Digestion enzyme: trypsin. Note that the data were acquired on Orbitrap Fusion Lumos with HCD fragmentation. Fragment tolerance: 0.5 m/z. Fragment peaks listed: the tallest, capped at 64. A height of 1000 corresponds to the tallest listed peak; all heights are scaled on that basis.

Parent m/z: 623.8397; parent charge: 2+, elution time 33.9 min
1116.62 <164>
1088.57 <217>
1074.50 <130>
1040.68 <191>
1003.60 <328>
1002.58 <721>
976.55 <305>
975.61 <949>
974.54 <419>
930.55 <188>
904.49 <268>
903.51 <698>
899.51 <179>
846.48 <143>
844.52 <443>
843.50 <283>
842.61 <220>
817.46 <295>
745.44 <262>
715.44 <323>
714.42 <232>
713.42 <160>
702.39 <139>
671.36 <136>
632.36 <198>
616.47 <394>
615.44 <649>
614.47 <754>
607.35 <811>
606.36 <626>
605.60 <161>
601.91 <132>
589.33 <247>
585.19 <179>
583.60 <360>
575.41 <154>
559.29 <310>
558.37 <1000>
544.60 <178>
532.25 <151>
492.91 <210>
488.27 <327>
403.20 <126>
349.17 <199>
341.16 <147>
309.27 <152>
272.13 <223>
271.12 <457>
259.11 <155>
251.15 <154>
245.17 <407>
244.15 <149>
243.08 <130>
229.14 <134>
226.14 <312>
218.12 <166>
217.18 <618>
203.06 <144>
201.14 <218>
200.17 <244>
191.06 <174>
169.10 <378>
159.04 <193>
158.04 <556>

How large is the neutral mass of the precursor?
1245.665 Da; that is (m/z − 1.00728) times 2.

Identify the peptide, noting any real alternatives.
LMVGTIEDAVAK
Est. probability: 0.99
Other contenders: nothing close

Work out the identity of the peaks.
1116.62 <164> y11-NH3
1088.57 <217> unassigned
1074.50 <130> unassigned
1040.68 <191> unassigned
1003.60 <328> y10 iso1
1002.58 <721> y10
976.55 <305> unassigned
975.61 <949> unassigned
974.54 <419> unassigned
930.55 <188> b9
904.49 <268> y9 iso1
903.51 <698> y9
899.51 <179> unassigned
846.48 <143> y8
844.52 <443> unassigned
843.50 <283> unassigned
842.61 <220> unassigned
817.46 <295> unassigned
745.44 <262> y7
715.44 <323> unassigned
714.42 <232> unassigned
713.42 <160> unassigned
702.39 <139> unassigned
671.36 <136> unassigned
632.36 <198> y6
616.47 <394> unassigned
615.44 <649> unassigned
614.47 <754> unassigned
607.35 <811> unassigned
606.36 <626> unassigned
605.60 <161> unassigned
601.91 <132> unassigned
589.33 <247> unassigned
585.19 <179> unassigned
583.60 <360> unassigned
575.41 <154> unassigned
559.29 <310> unassigned
558.37 <1000> unassigned
544.60 <178> unassigned
532.25 <151> unassigned
492.91 <210> unassigned
488.27 <327> unassigned
403.20 <126> unassigned
349.17 <199> unassigned
341.16 <147> unassigned
309.27 <152> unassigned
272.13 <223> unassigned
271.12 <457> unassigned
259.11 <155> unassigned
251.15 <154> unassigned
245.17 <407> b2
244.15 <149> unassigned
243.08 <130> unassigned
229.14 <134> unassigned
226.14 <312> unassigned
218.12 <166> unassigned
217.18 <618> a2
203.06 <144> unassigned
201.14 <218> unassigned
200.17 <244> y2-H2O
191.06 <174> unassigned
169.10 <378> unassigned
159.04 <193> unassigned
158.04 <556> unassigned

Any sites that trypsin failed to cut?
Missed sites: 0.

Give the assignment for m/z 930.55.
m/z 930.55 = b9; the first 9 residues (LMVGTIEDA), charge 1+.

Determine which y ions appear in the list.
y6, y7, y8, y9 and y10.

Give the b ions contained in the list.
b2 and b9.